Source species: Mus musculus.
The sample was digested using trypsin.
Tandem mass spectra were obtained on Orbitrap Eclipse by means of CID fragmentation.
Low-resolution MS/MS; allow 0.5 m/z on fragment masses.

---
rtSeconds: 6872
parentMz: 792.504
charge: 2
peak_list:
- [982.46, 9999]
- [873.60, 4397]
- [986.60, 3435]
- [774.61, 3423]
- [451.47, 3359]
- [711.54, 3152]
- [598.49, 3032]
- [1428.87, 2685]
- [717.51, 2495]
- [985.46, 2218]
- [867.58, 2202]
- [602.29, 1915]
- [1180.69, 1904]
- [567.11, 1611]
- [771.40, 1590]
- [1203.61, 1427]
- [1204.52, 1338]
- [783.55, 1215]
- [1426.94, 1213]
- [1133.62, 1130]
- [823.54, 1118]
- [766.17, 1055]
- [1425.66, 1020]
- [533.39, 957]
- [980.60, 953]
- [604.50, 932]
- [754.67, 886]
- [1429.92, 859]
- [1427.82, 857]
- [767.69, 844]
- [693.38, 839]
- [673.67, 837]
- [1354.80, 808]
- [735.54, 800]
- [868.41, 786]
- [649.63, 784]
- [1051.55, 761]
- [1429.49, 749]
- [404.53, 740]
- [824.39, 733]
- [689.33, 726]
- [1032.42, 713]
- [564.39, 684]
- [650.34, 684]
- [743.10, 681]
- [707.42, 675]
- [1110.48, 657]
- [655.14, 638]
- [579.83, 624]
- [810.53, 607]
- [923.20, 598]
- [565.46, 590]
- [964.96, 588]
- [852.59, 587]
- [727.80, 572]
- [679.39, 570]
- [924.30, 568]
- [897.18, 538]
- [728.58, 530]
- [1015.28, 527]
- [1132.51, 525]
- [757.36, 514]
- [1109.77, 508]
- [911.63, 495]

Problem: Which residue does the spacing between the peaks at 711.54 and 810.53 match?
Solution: Subtraction gives 98.99, which matches the residue mass of valine (V) (99.07).

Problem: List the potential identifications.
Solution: [+304.2071]-VEALGVIFK[+304.2071]
ID confidence: 99%

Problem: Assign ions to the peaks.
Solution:
404.53,b1
451.47,y1
533.39,b2
598.49,y2
604.50,b3
693.38,y3-18
711.54,y3
717.51,b4
774.61,b5
783.55,prec-18^2
810.53,y4
867.58,y5
868.41,y5 M+1
873.60,b6
980.60,y6
986.60,b7
1051.55,y7
1133.62,b8
1180.69,y8

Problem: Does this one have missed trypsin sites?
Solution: None present.